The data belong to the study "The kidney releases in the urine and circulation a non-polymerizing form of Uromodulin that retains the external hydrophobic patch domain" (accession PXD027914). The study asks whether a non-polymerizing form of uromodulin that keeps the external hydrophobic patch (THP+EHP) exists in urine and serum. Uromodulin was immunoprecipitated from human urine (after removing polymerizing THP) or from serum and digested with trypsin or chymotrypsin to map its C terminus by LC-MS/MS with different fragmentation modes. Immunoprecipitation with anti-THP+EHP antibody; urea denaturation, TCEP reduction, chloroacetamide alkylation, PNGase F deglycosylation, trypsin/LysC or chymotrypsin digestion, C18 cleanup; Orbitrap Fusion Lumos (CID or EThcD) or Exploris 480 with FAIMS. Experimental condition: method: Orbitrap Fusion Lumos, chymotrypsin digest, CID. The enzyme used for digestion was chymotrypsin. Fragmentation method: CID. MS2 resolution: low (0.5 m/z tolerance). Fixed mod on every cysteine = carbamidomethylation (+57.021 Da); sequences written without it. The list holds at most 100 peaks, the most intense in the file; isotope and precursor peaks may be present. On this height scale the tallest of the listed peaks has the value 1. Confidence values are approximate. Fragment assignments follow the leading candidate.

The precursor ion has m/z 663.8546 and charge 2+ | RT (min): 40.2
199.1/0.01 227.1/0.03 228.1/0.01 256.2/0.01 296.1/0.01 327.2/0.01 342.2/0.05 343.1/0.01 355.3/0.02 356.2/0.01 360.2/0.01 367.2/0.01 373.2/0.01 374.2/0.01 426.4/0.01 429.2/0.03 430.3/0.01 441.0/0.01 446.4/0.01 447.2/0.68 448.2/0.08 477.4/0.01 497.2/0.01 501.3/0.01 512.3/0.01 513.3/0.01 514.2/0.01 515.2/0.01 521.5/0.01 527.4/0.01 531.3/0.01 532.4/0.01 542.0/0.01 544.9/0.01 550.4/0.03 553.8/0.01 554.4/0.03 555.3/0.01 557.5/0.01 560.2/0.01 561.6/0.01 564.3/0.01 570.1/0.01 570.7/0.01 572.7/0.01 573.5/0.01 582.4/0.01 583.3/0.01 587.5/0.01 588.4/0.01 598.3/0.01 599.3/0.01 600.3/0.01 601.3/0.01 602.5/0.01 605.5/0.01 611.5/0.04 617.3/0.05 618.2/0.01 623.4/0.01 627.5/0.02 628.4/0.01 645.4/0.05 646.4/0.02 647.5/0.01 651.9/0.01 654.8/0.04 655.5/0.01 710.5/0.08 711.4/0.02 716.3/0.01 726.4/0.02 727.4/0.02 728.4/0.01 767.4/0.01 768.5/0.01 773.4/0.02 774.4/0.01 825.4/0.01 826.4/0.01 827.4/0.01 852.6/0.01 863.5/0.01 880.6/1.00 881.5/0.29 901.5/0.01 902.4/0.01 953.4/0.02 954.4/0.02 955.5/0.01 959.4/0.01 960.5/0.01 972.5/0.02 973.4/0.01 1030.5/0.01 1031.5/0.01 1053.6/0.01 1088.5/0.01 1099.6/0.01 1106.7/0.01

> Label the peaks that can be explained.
{"355.3": "b(3)", "356.2": "b(3) isotope", "429.2": "y(4)-H2O", "430.3": "y(4)-H2O isotope", "447.2": "y(4)", "448.2": "y(4) isotope", "554.4": "b(5)", "555.3": "b(5) isotope", "611.5": "b(6)", "617.3": "y(6)", "618.2": "y(6) isotope", "654.8": "parent-H2O^2+", "710.5": "b(7)", "711.4": "b(7) isotope", "773.4": "y(8)", "774.4": "y(8) isotope", "880.6": "b(9)", "881.5": "b(9) isotope", "954.4": "y(10)-H2O", "972.5": "y(10)", "973.4": "y(10) isotope"}

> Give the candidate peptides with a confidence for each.
- RVVAQGVGIPEDS - 99%

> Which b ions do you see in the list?
b3, b5, b6, b7 and b9.

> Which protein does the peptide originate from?
Protein AMBP (AMBP, P02760), residues 166 to 178.

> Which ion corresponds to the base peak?
Peak m/z 880.6 -> b(9): the first 9 residues (RVVAQGVGI), charge 1+.